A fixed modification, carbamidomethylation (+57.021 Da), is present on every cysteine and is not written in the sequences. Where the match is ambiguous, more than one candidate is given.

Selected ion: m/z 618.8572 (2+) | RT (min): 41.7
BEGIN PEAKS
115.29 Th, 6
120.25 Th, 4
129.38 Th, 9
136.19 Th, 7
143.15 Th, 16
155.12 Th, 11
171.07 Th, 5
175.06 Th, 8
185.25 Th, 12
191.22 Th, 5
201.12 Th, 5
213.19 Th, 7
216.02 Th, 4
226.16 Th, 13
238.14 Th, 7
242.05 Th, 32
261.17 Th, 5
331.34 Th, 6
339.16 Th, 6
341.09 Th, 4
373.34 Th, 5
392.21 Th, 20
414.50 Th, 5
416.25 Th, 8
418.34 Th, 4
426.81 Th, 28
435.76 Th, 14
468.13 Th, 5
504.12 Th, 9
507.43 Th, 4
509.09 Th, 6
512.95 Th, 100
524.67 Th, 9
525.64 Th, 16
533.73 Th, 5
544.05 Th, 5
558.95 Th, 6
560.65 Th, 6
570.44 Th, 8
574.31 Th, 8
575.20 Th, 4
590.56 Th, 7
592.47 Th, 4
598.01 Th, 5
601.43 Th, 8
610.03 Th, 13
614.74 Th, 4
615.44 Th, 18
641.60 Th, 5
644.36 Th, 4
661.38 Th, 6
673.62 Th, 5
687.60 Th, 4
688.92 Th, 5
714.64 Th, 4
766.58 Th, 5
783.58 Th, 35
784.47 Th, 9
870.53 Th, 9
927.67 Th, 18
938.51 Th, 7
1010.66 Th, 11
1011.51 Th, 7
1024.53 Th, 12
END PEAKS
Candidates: {"VLPGSPAAQAGLR": "almost certain, 99%"}
Formula: C54H93N17O16 | Calculated mass: 1235.6986 Da | Error: +1.0 ppm | Intensity explained: 48% | Measured neutral mass: 1235.700 Da
Labelled peaks: 175.06 (y1), 185.25 (a2), 213.19 (b2), 339.16 (a4), 392.21 (y8++), 416.25 (y4), 426.81 (y9-H2O++), 435.76 (y9++), 512.95 (y11++), 610.03 (precursor-H2O++), 615.44 (y6), 783.58 (y8), 784.47 (y8 13C), 870.53 (y9), 927.67 (y10), 1024.53 (y11)

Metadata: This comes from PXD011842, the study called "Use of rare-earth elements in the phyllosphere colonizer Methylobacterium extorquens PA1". Source organism: Methylorubrum extorquens PA1. The sample: strain: PA1; material: bacterial cells. The enzyme used for digestion was trypsin. For these measurements the instrument was Orbitrap Fusion and fragmentation was done by HCD. Fragment tolerance: 0.5 m/z.